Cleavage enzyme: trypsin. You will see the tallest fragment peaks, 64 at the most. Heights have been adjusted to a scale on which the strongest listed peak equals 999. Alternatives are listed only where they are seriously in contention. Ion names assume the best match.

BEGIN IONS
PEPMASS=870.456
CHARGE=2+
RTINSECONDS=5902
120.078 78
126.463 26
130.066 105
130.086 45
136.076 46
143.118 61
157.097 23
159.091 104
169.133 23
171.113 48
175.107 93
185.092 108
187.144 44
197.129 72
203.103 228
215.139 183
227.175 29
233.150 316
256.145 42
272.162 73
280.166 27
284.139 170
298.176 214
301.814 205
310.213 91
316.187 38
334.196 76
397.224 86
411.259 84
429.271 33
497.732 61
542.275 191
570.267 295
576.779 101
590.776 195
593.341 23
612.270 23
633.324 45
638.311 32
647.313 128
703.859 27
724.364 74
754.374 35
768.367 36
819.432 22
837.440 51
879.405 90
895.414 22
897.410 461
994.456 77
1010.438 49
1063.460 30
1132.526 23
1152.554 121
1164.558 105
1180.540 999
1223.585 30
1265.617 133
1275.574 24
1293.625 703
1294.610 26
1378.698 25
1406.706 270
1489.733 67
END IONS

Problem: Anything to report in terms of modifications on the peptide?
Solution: No, none.

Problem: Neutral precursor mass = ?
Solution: 1738.897 Da, which is the difference m/z − 1.00728 multiplied by 2.

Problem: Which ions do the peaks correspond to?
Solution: 233.150 y2; 334.196 y3; 171.113 b2; 570.267 b5; 768.367 b7; 897.410 b8; 994.456 b9; 497.732 b9++; 1180.540 b10; 590.776 b10++; 1293.625 b11; 647.313 b11++; 1406.706 b12; 703.859 b12++; 754.374 b13++; 215.139 y2-H2O; 316.187 y3-H2O; 429.271 y4-H2O; 879.405 b8-H2O; 638.311 b11-H2O++; 1489.733 b13-H2O; 143.118 a2; 542.275 a5; 175.107 internal TT-CO; 185.092 internal TT-H2O; 203.103 internal TT; 227.175 internal IL; 256.145 internal PW-CO; 284.139 internal PW; 397.224 internal PWI; 724.364 internal PTEPWI; 120.078 imm F; 159.091 imm W

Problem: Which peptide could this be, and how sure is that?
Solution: GIDFHPTEPWILTTL
Estimated probability: 0.99

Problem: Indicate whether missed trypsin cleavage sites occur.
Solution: None present.

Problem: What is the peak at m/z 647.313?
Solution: The annotation at m/z 647.313 is b11++, which stands for the first 11 residues (GIDFHPTEPWI), charge 2+.